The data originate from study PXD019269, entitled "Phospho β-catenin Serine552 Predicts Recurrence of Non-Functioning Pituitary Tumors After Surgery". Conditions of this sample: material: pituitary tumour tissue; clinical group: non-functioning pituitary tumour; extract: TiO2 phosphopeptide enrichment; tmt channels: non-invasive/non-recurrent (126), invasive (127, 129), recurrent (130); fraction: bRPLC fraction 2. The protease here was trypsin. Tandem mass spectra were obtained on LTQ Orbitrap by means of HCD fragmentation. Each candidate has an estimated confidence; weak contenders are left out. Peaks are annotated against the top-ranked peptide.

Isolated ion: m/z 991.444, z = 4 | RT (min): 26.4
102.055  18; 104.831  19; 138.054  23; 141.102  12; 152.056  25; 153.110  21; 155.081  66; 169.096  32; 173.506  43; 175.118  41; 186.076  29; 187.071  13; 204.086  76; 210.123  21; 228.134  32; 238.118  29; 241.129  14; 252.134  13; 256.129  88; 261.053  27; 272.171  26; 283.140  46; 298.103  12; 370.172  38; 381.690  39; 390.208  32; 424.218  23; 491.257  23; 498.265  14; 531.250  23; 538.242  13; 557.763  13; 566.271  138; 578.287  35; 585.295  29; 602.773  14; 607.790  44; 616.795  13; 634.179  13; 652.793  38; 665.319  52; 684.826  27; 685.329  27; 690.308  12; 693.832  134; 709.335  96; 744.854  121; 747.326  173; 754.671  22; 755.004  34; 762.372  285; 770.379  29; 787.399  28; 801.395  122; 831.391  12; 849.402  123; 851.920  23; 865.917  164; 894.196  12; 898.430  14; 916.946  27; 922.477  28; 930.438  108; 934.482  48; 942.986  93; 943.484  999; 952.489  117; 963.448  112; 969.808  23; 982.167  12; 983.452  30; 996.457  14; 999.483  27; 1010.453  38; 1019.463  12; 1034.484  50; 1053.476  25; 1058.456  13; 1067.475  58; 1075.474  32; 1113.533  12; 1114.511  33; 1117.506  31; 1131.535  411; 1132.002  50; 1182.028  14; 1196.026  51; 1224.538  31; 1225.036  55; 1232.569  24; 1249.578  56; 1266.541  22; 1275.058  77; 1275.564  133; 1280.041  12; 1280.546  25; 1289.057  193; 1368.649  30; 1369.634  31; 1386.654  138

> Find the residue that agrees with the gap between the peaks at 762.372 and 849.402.
The difference is 87.030, which corresponds to serine (S), residue mass 87.032.

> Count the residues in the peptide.
37 amino acid residues.

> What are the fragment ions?
- E immonium, 102.06
- int(PA-CO), 141.10
- int(PG), 155.08
- int(PA), 169.10
- y1, 175.12
- int(EG), 187.07
- int(PGT-H2O), 238.12
- b2-NH3, 241.13
- int(PGT), 256.13
- int(PAN), 283.14
- int(PANS), 370.17
- y7++, 381.69
- y3, 390.21
- int(PGTPA), 424.22
- y4, 491.26
- b5, 531.25
- b10++, 538.24
- y11-NH3++, 557.76
- y11++, 566.27
- y5, 578.29
- y12-H2O++, 607.79
- y12++, 616.80
- b12++, 652.79
- y6, 665.32
- y14-H2O++, 684.83
- y14-H2O++ isotope, 685.33
- y14++, 693.83
- b13++, 709.34
- b14++, 744.85
- b7, 747.33
- b20+++, 754.67
- b20+++ isotope, 755.00
- y7, 762.37
- b15++, 801.40
- y8-H2O, 831.39
- y8, 849.40
- b16++, 865.92
- b17++, 930.44
- y9, 963.45
- b18++, 1010.45
- y10, 1034.48
- b10-NH3, 1058.46
- b19++, 1067.48
- b10, 1075.47
- y11-H2O, 1113.53
- y11-NH3, 1114.51
- y11, 1131.54
- b21++, 1196.03
- b22++, 1224.54
- b22++ isotope, 1225.04
- b23-H2O++, 1280.04
- b23-NH3++, 1280.55
- b23++, 1289.06
- y14-H2O, 1368.65
- y14-NH3, 1369.63
- y14, 1386.65

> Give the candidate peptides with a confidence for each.
TRGSETDGRDQTIALEEC[+57.0215]NQEGEPGTPANSPSSTSQR
Posterior probability: 0.99